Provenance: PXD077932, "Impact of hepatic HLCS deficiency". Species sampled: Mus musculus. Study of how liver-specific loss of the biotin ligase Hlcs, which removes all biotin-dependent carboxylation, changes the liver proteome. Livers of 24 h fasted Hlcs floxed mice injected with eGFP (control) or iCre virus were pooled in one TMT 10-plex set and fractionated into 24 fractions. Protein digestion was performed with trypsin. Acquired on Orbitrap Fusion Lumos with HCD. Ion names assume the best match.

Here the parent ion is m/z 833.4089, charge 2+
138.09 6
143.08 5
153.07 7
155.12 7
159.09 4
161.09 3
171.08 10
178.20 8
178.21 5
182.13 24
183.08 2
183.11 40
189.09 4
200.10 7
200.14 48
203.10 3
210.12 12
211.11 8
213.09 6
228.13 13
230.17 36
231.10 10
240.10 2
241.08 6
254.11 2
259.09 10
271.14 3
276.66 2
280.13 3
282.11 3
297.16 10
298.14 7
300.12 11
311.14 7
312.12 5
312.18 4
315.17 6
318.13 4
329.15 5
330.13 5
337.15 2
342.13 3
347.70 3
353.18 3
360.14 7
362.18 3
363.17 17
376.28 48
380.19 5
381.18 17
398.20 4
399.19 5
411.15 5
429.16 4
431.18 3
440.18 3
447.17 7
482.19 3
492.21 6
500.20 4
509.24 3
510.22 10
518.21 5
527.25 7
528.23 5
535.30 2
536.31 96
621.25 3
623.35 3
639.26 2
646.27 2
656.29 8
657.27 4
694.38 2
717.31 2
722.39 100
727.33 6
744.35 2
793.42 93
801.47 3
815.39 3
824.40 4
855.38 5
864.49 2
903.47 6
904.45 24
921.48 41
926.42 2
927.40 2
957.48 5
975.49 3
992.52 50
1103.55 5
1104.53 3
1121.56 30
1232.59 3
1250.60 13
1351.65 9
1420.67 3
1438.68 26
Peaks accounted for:
W immonium: 159.09
ST-28 internal: 161.09
ST-18 internal: 171.08
ST internal: 189.09
AQ internal: 200.10
a_2: 200.14
TE-28 internal: 203.10
b_2-18: 210.12
b_2-17: 211.11
TE-18 internal: 213.09
b_2: 228.13
tag ion: 230.17
TE internal: 231.10
EE-18 internal: 241.08
EE internal: 259.09
AQA internal: 271.14
b_3-18: 297.16
b_3-17: 298.14
STE-18 internal: 300.12
EAQ-18 internal: 311.14
EEA-18 internal: 312.12
b_3: 315.17
STE internal: 318.13
EAQ internal: 329.15
EEA internal: 330.13
TEE-18 internal: 342.13
TEE internal: 360.14
y_1: 376.28
b_4-18: 398.20
b_4-17: 399.19
TEEA internal: 431.18
STEE internal: 447.17
b_5-18: 527.25
b_5-17: 528.23
y_2: 536.31
b_6-18: 656.29
b_6-17: 657.27
y_3: 722.39
b_7-18: 727.33
y_4: 793.42
prec-18(2+): 824.40
b_8-18: 855.38
y_5-17: 904.45
y_5: 921.48
b_9-18: 926.42
b_9-17: 927.40
y_6-17: 975.49
y_6: 992.52
y_7-18: 1103.55
y_7-17: 1104.53
y_7: 1121.56
y_8-18: 1232.59
y_8: 1250.60
y_9: 1351.65
y_10-18: 1420.67
y_10: 1438.68
Peptide: QVSTEEAQAWC(cam)K(tmt) - 0.99
Modifications: carbamidomethylation on C11 and a TMT 6/10/11-plex tag on K12
Calculated mass: 1664.8031 Da
Precursor error: +0.1 ppm
Intensity explained: 77%
Bonds covered: 10 of 11
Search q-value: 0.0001
Neutral mass: 1664.803 Da